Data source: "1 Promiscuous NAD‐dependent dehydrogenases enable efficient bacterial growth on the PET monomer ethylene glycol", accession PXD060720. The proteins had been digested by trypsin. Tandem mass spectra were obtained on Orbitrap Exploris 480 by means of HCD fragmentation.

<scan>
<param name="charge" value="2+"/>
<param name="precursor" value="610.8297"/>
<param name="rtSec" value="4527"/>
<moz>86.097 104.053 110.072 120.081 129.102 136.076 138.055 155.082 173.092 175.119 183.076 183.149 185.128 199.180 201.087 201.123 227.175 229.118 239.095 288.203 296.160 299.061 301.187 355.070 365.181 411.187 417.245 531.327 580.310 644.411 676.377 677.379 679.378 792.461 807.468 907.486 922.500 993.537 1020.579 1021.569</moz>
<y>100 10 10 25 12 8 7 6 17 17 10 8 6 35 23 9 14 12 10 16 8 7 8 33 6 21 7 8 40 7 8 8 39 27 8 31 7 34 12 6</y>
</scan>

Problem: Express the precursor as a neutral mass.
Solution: Applying (m/z − 1.00728) × 2 yields 1219.645 Da.

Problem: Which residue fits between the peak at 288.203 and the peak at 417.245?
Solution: Between the peaks lies a gap of 129.042, matching glutamate (E), for which the residue mass is 129.043.

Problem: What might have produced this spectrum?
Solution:
1. EALDLVYELR	high, 99%

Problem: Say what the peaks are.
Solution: 86.097 is Imm-L/I | 136.076 is Imm-Y | 173.092 is a2 | 175.119 is y1 | 183.076 is b2-H2O | 185.128 is AL internal | 201.087 is b2 | 201.123 is LD-CO internal | 229.118 is LD internal | 288.203 is y2 | 296.160 is b3-H2O | 411.187 is b4-H2O | 417.245 is y3 | 580.310 is y4 | 679.378 is y5 | 792.461 is y6 | 907.486 is y7 | 1020.579 is y8

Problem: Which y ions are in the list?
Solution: y1, y2, y3, y4, y5, y6, y7 and y8.